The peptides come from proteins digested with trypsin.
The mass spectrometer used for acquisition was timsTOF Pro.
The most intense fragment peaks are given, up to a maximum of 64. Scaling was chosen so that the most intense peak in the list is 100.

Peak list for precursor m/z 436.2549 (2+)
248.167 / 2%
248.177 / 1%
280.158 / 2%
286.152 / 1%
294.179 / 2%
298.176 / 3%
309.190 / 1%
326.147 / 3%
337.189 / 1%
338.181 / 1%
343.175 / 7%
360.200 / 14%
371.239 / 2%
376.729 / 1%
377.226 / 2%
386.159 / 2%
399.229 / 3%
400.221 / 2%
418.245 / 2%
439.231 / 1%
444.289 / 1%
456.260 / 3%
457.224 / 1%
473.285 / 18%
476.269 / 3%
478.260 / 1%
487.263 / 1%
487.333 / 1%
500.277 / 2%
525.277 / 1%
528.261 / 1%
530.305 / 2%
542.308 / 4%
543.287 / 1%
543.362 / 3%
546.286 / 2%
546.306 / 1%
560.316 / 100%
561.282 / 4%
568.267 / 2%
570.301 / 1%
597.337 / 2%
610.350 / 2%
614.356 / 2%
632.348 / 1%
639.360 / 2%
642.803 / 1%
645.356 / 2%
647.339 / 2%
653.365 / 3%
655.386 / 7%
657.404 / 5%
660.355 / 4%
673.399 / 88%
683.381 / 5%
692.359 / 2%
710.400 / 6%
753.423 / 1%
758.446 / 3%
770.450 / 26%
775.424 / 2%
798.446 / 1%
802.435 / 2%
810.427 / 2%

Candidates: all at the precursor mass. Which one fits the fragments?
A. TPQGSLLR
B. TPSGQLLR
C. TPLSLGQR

C

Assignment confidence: 0.99
What each peak is:
- y2-NH3, 286.152
- b3-H2O, 294.179
- int(PLS), 298.176
- y3-NH3, 343.175
- y3, 360.200
- y7-H2O^2, 376.729
- b4, 399.229
- y4-NH3, 456.260
- y4, 473.285
- y5-H2O, 542.308
- y5-NH3, 543.287
- y5, 560.316
- y6-H2O, 655.386
- y6, 673.399
- y7-NH3, 753.423
- y7, 770.450